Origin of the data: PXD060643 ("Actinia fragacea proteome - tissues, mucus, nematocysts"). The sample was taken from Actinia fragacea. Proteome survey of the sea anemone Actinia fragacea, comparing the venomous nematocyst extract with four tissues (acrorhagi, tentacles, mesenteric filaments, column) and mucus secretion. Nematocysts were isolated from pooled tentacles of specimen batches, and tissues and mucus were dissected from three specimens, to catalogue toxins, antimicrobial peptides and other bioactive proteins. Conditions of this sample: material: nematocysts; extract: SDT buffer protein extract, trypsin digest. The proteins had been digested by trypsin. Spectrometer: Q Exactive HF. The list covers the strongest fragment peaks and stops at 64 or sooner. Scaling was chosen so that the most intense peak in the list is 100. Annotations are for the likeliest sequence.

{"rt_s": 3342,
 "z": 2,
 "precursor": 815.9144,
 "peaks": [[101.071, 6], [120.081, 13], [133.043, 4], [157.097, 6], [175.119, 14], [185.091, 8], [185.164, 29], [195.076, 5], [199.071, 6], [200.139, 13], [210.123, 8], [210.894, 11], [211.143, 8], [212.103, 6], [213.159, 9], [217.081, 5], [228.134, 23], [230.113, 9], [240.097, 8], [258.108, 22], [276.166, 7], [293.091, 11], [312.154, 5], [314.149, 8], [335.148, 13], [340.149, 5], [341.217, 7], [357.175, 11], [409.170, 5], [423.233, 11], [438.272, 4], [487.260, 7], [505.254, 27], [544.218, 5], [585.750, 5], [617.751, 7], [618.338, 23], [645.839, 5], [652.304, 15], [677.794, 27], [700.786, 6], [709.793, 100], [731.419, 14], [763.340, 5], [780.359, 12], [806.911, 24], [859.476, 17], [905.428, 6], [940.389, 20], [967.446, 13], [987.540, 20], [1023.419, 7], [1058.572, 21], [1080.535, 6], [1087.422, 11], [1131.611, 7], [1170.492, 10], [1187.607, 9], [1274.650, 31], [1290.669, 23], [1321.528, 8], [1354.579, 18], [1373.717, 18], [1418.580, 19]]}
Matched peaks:
175.119,y_1+ +R
335.148,y_2+ +C(cam)
505.254,y_4+ +GI
618.338,y_5+ +L
731.419,y_6+ +L
859.476,y_7+ +Q
987.540,y_8+ +Q
1058.572,y_9+ +A
1187.607,y_10+ +E
1274.650,y_11+ +S
1373.717,y_12+ +V
258.108,b_2+ +QE
357.175,b_3+ +V
240.097,b_2-H2O+
340.149,b_3-NH3+
101.071,a_1+
230.113,a_2+
806.911,p-H2O++
133.043,C(cam) immonium
Top hit: QEVSEAQQLLGIC(cam)R (very strong)
Molecular formula: C67H115N21O24S
Mass error: -0.1 ppm
Matched intensity: 35%
Precursor neutral mass: 1629.814 Da
Order not fixed by the main ion series: Q1-E2, G11-I12